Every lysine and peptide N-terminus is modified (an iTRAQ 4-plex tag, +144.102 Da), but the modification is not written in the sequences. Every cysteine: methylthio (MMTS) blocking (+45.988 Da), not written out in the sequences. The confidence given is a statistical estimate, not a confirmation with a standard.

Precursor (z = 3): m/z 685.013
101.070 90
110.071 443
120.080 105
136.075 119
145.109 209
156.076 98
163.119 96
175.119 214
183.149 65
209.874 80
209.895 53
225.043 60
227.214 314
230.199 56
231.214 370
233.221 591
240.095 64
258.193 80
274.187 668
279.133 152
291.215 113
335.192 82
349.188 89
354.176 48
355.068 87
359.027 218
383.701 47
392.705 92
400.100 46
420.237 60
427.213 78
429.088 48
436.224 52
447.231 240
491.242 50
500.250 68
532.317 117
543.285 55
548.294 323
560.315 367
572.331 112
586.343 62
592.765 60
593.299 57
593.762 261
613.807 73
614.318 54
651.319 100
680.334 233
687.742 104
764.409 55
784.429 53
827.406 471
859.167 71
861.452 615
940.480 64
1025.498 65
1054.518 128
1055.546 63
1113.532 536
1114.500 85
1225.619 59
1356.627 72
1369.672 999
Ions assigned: 175.119 [y1]; 274.187 [y2]; 593.299 [y5]; 680.334 [y6]; 827.406 [y7]; 940.480 [y8]; 1054.518 [y9]; 447.231 [b3]; 560.315 [b4]; 349.188 [b5++]; 392.705 [b6++]; 436.224 [b7++]; 500.250 [b8++]; 1113.532 [b9]; 613.807 [b10++]; 543.285 [b4-NH3]; 383.701 [b6-H2O++]; 427.213 [b7-H2O++]; 491.242 [b8-H2O++]; 532.317 [a4]; 101.070 [imm(Q)]; 110.071 [imm(H)]; 120.080 [imm(F)]; 145.109 [tag ion]
Proposed sequence: SSQLHSSQNIFSGFDVR
ID confidence: 99%
Alternative assignments: n/a
Modifications: only the fixed ones | Theoretical neutral mass: 2052.0147 Da | Matched intensity: 43% | Order not fixed by the main ion series: S1-Q3, G13-D15

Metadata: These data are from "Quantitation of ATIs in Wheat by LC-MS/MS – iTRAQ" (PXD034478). The study covers Triticum aestivum and Triticum turgidum subsp. durum. The sample: material: wholemeal flour (grain); extract: total extractable protein (50% 1-propanol, Tris-HCl, DTT), tryptic peptides; itraq mix: control cultivar (114, 116) and ATI-silenced line (115, 117). For digestion, trypsin was used. Which instrument? Q Exactive HF.